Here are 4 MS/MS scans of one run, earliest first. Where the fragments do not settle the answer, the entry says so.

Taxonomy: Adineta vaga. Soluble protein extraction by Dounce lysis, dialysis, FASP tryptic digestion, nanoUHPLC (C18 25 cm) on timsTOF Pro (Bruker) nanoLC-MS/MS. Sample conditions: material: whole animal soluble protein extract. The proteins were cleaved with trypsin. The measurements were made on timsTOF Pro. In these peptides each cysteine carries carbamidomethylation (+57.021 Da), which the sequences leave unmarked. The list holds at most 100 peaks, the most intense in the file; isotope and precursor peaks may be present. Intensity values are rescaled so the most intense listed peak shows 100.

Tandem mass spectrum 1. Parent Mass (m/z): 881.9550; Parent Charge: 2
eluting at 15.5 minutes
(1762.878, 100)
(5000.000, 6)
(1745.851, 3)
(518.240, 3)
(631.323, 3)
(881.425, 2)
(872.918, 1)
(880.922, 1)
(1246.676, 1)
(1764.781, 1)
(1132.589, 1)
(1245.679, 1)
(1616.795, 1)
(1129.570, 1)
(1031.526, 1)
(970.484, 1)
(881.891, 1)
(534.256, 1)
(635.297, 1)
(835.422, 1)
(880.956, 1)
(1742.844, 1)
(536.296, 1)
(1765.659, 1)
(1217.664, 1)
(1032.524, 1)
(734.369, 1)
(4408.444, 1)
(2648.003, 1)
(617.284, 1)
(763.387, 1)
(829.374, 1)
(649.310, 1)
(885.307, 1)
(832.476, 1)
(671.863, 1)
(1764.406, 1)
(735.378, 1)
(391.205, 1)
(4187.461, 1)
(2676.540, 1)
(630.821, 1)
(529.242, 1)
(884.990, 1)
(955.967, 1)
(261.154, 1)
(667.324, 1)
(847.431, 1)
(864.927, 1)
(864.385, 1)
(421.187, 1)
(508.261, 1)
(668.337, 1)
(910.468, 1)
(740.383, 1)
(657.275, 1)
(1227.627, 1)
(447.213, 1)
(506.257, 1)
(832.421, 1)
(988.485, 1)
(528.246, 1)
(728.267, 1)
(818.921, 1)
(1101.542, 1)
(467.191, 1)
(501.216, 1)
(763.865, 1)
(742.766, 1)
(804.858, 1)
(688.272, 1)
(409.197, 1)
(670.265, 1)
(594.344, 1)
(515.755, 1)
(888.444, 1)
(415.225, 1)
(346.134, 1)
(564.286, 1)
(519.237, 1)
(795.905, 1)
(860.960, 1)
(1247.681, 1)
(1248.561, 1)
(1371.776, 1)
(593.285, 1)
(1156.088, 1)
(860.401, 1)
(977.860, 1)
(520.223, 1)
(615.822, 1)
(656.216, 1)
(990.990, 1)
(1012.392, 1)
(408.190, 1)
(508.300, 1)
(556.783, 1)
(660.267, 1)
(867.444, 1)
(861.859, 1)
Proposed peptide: REIHGQNPTVLPCNK
Match probability: 60%
Matched peaks: 261.154 y2, 421.187 y3, 501.216 y4-NH3, 508.261 b9-H2O^2+, 508.300 a4, 518.240 y4, 536.296 b4, 631.323 y5, 671.863 b12^2+, 835.422 b7, 1132.589 b10, 1227.627 y11, 1245.679 b11, 1246.676 b11 isotope, 1247.681 b11 2nd isotope, 1616.795 b14

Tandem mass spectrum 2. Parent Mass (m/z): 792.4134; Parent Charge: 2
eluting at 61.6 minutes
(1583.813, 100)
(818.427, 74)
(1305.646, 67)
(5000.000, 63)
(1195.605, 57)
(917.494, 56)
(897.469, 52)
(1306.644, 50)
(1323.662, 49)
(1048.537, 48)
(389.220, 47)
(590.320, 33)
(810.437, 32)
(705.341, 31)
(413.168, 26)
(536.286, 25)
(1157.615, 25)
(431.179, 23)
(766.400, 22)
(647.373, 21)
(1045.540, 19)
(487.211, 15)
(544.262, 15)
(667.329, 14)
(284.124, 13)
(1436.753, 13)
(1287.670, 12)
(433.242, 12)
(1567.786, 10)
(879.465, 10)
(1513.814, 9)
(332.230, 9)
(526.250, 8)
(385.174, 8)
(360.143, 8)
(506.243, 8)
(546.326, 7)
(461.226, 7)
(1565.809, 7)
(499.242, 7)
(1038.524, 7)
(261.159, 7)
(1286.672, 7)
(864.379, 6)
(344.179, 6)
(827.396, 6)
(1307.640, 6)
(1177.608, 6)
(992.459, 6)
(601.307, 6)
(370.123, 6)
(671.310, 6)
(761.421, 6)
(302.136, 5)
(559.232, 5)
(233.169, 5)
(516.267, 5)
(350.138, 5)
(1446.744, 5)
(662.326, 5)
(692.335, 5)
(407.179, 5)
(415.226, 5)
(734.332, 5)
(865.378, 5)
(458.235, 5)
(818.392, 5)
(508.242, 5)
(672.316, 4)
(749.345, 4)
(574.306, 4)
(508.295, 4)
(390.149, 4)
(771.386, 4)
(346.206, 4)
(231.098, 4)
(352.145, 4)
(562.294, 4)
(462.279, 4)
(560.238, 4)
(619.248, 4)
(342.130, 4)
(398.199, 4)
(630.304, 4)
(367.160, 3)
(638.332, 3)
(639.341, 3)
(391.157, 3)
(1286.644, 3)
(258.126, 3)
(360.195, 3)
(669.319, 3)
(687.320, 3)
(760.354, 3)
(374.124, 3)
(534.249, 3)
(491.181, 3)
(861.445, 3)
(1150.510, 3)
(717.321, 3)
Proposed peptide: FIQFMVLDEEKGK
Match probability: 99%
Modified residues: none
Matched peaks: 233.169 a2, 261.159 b2, 332.230 y3, 389.220 b3, 407.179 internal QFM, 506.243 internal QFMV, 508.295 a4, 516.267 y9-NH3^2+, 536.286 b4, 590.320 y5, 662.326 y11^2+, 667.329 b5, 705.341 y6, 766.400 b6, 818.427 y7, 917.494 y8, 1048.537 y9, 1177.608 y10-H2O, 1195.605 y10, 1305.646 y11-H2O, 1306.644 y11-H2O isotope, 1307.640 y11-H2O 2nd isotope, 1323.662 y11, 1436.753 y12, 1583.813 prec

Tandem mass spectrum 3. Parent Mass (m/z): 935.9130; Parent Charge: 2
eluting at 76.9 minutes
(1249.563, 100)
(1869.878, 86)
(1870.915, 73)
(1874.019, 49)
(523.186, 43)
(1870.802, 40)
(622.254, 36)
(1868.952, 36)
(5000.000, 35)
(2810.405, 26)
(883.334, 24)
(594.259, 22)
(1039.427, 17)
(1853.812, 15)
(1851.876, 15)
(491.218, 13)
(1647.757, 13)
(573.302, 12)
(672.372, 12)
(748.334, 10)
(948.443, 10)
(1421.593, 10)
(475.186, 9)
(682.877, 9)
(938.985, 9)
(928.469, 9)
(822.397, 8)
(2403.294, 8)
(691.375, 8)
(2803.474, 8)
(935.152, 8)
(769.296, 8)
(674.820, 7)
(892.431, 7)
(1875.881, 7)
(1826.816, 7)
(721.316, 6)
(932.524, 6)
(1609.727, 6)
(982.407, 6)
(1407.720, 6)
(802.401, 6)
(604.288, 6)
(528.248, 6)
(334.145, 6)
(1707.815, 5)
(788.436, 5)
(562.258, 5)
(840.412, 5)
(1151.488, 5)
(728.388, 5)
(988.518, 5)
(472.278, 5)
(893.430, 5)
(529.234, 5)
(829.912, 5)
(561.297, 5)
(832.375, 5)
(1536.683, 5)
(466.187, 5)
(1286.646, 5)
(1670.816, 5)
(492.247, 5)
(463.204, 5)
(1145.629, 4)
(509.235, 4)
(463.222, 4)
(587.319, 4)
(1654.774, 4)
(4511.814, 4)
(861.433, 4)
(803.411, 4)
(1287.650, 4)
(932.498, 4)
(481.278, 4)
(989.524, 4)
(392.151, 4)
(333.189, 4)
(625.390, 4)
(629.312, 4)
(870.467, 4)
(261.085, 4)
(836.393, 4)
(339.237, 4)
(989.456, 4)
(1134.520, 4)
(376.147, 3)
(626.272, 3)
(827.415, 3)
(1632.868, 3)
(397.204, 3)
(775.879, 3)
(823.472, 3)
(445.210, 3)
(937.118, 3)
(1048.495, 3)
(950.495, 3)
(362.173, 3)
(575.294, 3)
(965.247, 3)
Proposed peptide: MEFDVPIGVNGDCFDR
Match probability: 90%
Modified residues: only the fixed ones
Matched peaks: 362.173 internal FDV, 481.278 internal PIGVN, 523.186 b4, 594.259 a5, 622.254 b5, 674.820 y12^2+, 769.296 y6, 883.334 y7, 982.407 y8, 1039.427 y9, 1249.563 y11, 1870.802 prec

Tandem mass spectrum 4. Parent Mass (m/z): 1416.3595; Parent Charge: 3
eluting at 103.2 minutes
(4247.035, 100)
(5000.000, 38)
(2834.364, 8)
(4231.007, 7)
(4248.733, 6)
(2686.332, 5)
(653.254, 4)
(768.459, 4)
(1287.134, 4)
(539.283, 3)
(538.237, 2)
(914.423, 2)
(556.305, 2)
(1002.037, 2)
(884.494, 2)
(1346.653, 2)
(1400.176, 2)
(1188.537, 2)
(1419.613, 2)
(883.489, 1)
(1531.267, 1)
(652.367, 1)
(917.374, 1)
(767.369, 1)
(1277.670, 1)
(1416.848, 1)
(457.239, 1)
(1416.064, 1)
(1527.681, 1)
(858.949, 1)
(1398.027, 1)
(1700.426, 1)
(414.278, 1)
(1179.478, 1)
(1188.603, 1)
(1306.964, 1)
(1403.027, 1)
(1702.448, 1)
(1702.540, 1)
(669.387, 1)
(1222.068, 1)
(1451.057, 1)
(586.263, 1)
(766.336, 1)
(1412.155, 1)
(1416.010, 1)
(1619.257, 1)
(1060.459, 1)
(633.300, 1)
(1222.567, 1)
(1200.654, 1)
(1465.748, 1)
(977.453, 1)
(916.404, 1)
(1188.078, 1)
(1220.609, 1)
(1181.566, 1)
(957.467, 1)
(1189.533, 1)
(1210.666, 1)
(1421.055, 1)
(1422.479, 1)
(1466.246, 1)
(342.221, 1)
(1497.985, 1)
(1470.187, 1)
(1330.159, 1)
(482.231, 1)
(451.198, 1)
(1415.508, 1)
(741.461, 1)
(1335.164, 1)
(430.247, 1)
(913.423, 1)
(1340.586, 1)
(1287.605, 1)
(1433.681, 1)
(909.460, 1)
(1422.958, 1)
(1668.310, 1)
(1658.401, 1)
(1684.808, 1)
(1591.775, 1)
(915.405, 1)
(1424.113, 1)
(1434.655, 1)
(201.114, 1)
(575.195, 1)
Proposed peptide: TNIQVLVDQWIDSYQANRDEALIELMQFFLDSSGCK
Match probability: 90%
Modified residues: only the fixed ones
Matched peaks: 451.198 y4, 457.239 b4, 538.237 y5, 539.283 b5-NH3, 556.305 b5, 586.263 y10-NH3^2+, 652.367 b6-NH3, 653.254 y6, 669.387 b6, 766.336 y7, 768.459 b7, 883.489 b8, 884.494 b8 isotope, 913.423 y8, 1060.459 y9, 1188.537 y10, 1189.533 y10 isotope, 1222.068 b21-NH3^2+, 1222.567 b21-NH3^2+ isotope, 1287.134 b22^2+, 1306.964 y33^3+, 1335.164 b23-NH3^2+, 2686.332 b23, 4247.035 prec